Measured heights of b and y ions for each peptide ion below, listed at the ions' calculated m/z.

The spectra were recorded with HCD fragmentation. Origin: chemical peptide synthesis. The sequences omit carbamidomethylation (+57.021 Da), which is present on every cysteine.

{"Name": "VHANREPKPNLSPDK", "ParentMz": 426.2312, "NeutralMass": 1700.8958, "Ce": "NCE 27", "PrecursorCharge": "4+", "ms2": [[147.11, 37, "y1+"], [237.13, 32, "b2+"], [262.14, 5, "y2+"], [308.17, 5, "b3+"], [354.18, 5, "b6++"], [359.19, 18, "y3+"], [385.71, 16, "y7++"], [446.22, 16, "y4+"], [448.58, 11, "b12+++"], [465.58, 5, "y12+++"], [466.76, 8, "b8++"], [489.26, 100, "y13+++"], [498.28, 5, "y9++"], [519.27, 16, "b14+++"], [534.95, 100, "y14+++"], [559.31, 8, "y5+"], [572.30, 3, "b10++"], [628.85, 5, "b11++"], [672.36, 16, "b12++"], [733.39, 3, "y13++"], [770.40, 11, "y7+"]]}

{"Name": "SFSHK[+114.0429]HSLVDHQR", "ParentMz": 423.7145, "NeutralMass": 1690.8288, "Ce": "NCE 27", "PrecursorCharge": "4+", "ms2": [[175.12, 6, "y1+"], [220.62, 13, "y3++"], [235.11, 11, "b2+"], [278.14, 4, "y4++"], [303.18, 15, "y2+"], [322.14, 1, "b3+"], [327.67, 5, "y5++"], [331.17, 2, "y8+++"], [384.21, 5, "y6++"], [411.89, 4, "y9+++"], [418.21, 2, "b10+++"], [419.70, 13, "b6++"], [427.73, 15, "y7++"], [440.24, 19, "y3+"], [457.57, 15, "y10+++"], [463.22, 3, "b7++"], [486.58, 100, "y11+++"], [496.26, 10, "y8++"], [519.76, 2, "b8++"], [535.61, 17, "y12+++"], [555.26, 22, "y4+"], [569.29, 2, "b9++"], [617.33, 12, "y9++"], [626.81, 6, "b10++"], [654.33, 20, "y5+"], [685.86, 2, "y10++"], [701.34, 1, "b5+"], [729.37, 3, "y11++"], [767.42, 4, "y6+"], [854.45, 5, "y7+"], [991.51, 1, "y8+"]]}

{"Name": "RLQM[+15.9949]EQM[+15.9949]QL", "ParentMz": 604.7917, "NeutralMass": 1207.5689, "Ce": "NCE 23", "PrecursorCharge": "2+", "ms2": [[132.10, 3, "y1+"], [260.16, 35, "y2+"], [270.19, 12, "b2+"], [337.67, 3, "b5++"], [398.25, 29, "b3+"], [401.70, 18, "b6++"], [407.20, 32, "y3+"], [475.22, 100, "b7++"], [535.25, 6, "y4+"], [539.24, 80, "b8++"], [545.29, 27, "b4+"], [664.30, 4, "y5+"], [674.33, 35, "b5+"], [802.39, 96, "b6+"], [811.33, 10, "y6+"], [939.39, 5, "y7+"], [949.42, 95, "b7+"], [1077.48, 16, "b8+"]]}

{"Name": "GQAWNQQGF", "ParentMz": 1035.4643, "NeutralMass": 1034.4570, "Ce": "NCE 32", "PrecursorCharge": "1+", "ms2": [[166.09, 20, "y1+"], [186.09, 58, "b2+"], [223.11, 34, "y2+"], [257.12, 100, "b3+"], [351.17, 15, "y3+"], [443.20, 26, "b4+"], [479.22, 13, "y4+"], [557.25, 33, "b5+"], [593.27, 9, "y5+"], [685.31, 24, "b6+"]]}

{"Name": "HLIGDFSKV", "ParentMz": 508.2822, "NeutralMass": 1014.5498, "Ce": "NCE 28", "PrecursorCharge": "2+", "ms2": [[118.09, 5, "y1+"], [246.18, 25, "y2+"], [251.15, 100, "b2+"], [333.21, 11, "y3+"], [364.23, 18, "b3+"], [421.26, 2, "b4+"], [449.74, 7, "b8++"], [480.28, 18, "y4+"], [536.28, 32, "b5+"], [652.33, 23, "y6+"], [683.35, 34, "b6+"], [765.41, 80, "y7+"], [770.38, 70, "b7+"], [878.50, 32, "y8+"], [898.48, 7, "b8+"]]}

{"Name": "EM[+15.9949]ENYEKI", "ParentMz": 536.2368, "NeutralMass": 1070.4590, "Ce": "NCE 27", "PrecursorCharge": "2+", "ms2": [[132.10, 57, "y1+"], [260.20, 100, "y2+"], [277.09, 22, "b2+"], [389.24, 47, "y3+"], [471.72, 18, "y7++"], [520.17, 8, "b4+"], [552.30, 54, "y4+"], [666.35, 49, "y5+"], [683.23, 7, "b5+"], [795.39, 97, "y6+"], [812.28, 7, "b6+"]]}